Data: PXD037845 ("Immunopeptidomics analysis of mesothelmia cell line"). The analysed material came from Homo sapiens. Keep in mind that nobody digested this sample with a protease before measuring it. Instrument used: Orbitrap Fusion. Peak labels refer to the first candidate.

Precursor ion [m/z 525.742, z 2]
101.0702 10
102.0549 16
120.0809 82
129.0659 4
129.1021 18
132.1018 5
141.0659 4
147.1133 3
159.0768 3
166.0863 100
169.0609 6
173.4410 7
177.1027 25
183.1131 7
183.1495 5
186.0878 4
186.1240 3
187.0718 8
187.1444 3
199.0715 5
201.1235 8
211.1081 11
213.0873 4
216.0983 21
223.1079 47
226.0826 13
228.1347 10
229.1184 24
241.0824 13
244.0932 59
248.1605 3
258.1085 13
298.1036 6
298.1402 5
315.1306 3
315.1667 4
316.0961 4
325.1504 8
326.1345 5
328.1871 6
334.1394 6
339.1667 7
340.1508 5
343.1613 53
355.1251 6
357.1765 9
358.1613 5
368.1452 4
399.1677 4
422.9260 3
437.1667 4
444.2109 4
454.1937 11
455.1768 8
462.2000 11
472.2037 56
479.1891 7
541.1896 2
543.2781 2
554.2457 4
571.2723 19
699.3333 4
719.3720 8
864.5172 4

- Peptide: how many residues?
  Residue count: 9.

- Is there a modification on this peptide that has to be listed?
  Modifications to report: none.

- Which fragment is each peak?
  imm Q (101.0702); imm E (102.0549); imm F (120.0809); internal-EG-CO (159.0768); y1 (166.0863); internal-EG-H2O (169.0609); internal-EG (187.0718); internal-EV-CO (201.1235); internal-EV-H2O (211.1081); a2 (216.0983); y2 (223.1079); b2-H2O (226.0826); internal-VQ (228.1347); internal-EV (229.1184); b2 (244.0932); internal-QE (258.1085); internal-QEG (315.1306); a3 (315.1667); b3-H2O (325.1504); b3-NH3 (326.1345); internal-VEV (328.1871); y3-H2O (334.1394); internal-EVQ-H2O (339.1667); internal-EVE-H2O (340.1508); b3 (343.1613); internal-EVQ (357.1765); internal-EVE (358.1613); a4 (444.2109); b4-H2O (454.1937); b4-NH3 (455.1768); y4-H2O (462.2000); b4 (472.2037); a5 (543.2781); b5-NH3 (554.2457); b5 (571.2723); b6 (699.3333)

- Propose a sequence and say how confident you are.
  NEVEVQEGF
Conf.: 0.99

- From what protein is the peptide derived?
  Activating signal cointegrator 1 complex subunit 1 (ASCC1, Q8N9N2), residues 170 to 178.